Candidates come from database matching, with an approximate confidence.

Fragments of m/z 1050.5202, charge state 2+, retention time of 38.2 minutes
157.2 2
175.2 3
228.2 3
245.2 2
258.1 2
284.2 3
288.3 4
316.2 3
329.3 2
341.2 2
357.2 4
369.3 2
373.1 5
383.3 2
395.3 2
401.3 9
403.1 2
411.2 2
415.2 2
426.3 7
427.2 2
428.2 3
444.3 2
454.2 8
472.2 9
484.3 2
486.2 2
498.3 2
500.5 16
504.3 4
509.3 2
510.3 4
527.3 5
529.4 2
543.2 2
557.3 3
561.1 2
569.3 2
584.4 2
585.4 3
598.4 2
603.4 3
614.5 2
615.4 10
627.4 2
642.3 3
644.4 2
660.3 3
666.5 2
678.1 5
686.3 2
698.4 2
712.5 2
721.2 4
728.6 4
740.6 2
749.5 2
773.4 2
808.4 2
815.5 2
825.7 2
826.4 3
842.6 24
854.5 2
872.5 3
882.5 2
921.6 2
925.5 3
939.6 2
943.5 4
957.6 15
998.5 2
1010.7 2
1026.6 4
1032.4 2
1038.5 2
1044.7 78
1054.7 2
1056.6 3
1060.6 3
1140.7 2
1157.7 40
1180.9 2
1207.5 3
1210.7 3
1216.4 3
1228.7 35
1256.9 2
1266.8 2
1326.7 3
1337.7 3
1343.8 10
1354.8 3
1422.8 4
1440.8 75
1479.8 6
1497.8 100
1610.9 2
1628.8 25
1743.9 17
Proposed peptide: VGAEDMGPDAISDNIDVIIR
Estimated probability: 99%
Molecular formula: C88H146N24O33S
Error: +2.6 ppm
Intensity explained: 79%
Cleavages seen: 17 of 19
Observed mass: 2099.026 Da
Residues the ladder does not order: V1-A3
Peak assignments:
1497.8: y14
1044.7: y9
1440.8: y13
1157.7: y10
1228.7: y11
1628.8: y15
842.6: y7
1743.9: y16
500.5: y4
957.6: y8
1343.8: y12
615.4: y5
472.2: b5
401.3: y3
454.2: b5-H2O
1479.8: y14-H2O
728.6: y6
1422.8: y13-H2O
357.2: b4
943.5: b10
1026.6: y9-H2O
721.2: y13++
288.3: y2
585.4: b6-H2O
660.3: b7
175.2: y1
925.5: b10-H2O
603.4: b6
1326.7: y12-NH3
228.2: b3
642.3: b7-H2O
1056.6: b11
1210.7: y11-H2O
854.5: b9-H2O
939.6: y8-H2O
383.3: y3-H2O
1038.5: b11-H2O
1140.7: y10-NH3

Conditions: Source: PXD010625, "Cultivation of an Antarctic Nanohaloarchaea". Cleavage enzyme: trypsin. Mass spectrometer: Orbitrap Fusion Lumos. Fragment masses are of low resolution, good to about 0.5 m/z.